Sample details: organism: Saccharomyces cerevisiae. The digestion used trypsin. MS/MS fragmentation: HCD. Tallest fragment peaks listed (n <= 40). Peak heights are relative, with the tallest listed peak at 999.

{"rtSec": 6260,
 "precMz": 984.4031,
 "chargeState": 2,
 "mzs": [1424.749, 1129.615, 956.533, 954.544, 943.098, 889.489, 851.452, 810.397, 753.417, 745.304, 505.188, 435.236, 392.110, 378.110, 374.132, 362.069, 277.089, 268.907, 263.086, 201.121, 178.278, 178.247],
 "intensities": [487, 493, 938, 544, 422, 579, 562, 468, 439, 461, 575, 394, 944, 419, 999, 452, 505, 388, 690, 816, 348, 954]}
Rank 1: M[+15.9949]EDLPEM[+15.9949]IEELDIDDE
Confidence in the match: 90%
Modifications: oxidation on M1 and oxidation on M7
Chemical formula: C80H126N16O37S2
Calculated mass: 1966.7911 Da
Cleavages seen: 5 of 15
Observed mass: 1966.792 Da
Fragment assignments:
263.086	y2
277.089	b2
378.110	y3
392.110	b3
505.188	b4
745.304	internal-PEM[+15.9949]IEE